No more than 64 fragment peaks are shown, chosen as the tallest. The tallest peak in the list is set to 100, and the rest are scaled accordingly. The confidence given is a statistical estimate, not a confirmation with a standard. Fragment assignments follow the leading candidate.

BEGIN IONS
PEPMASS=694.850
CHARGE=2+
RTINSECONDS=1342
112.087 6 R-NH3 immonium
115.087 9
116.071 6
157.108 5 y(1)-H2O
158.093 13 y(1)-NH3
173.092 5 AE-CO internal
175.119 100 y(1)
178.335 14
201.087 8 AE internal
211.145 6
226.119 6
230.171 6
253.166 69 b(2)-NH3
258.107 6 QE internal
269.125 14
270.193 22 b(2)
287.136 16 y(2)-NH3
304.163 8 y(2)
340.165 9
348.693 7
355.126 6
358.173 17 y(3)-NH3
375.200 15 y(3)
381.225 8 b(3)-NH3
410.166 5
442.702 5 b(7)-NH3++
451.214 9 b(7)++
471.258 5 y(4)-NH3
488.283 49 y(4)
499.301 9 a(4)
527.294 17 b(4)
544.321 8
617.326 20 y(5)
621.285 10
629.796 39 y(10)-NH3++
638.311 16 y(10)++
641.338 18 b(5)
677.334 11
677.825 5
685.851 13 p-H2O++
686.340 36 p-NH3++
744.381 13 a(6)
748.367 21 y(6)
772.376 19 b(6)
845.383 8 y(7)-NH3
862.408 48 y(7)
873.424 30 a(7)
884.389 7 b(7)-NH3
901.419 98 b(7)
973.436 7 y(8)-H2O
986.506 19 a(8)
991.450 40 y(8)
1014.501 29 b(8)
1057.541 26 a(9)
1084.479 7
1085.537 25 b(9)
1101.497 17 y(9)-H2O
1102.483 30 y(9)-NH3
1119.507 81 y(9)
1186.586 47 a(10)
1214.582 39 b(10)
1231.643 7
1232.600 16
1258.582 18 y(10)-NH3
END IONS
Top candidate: LRQENMELAER
Conf.: 99%
Calculated mass: 1387.6878 Da
Cleavages seen: 10 of 10
Protein match: Alpha-taxilin (TXLNA, P40222)
Protein positions: 298-308
Protein's organism: Homo sapiens
Neutral mass: 1387.685 Da
Residues whose order the peaks leave open: none

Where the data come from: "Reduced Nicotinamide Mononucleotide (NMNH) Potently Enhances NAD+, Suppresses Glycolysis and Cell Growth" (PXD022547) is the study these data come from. Biological source: Homo sapiens. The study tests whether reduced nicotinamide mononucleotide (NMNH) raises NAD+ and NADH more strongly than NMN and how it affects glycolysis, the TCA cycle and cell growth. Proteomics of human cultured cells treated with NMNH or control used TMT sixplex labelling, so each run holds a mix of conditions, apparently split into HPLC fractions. The sample: material: cultured cells. The peptides result from digestion with trypsin. Fragmentation was carried out by HCD, with Orbitrap Fusion Lumos as the instrument.